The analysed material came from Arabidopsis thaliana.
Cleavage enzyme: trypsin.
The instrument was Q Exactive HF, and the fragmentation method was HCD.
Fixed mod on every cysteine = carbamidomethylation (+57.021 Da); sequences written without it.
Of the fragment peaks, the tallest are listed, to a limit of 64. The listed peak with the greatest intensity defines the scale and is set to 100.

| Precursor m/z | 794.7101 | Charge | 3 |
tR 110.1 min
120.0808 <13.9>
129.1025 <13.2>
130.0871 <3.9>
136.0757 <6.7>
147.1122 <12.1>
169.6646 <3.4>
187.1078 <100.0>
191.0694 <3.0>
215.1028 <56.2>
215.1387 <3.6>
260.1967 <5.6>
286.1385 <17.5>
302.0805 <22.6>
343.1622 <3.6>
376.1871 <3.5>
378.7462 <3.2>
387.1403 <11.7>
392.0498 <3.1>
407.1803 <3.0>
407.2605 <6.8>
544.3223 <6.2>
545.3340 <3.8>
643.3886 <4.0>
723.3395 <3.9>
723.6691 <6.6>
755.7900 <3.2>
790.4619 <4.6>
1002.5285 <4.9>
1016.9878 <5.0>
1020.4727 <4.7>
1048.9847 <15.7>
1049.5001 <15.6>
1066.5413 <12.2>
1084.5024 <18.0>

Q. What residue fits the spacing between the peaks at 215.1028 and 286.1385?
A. The step is 71.0357; alanine (A) has residue mass 71.0371 and matches it.

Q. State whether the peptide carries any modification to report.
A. Yes, the peptide is modified: oxidation on M13.

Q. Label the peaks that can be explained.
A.
187.1078 → a2
215.1028 → b2
1084.5024 → y18++
286.1385 → b3
1048.9847 → y17++
1049.5001 → y8-NH3
120.0808 → imm F
129.1025 → y1-H2O
1066.5413 → y8
147.1122 → y1
407.2605 → y3
723.6691 → y18+++ isotope
544.3223 → y4
260.1967 → y2
1016.9878 → y17-CH4SO++
1020.4727 → y16++
790.4619 → y6
643.3886 → y5
723.3395 → y18+++
130.0871 → y1-NH3
343.1622 → b4
376.1871 → int(EFV)

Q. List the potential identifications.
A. DVAGCDEAKQEIM[Oxidation]EFVHFLK 99%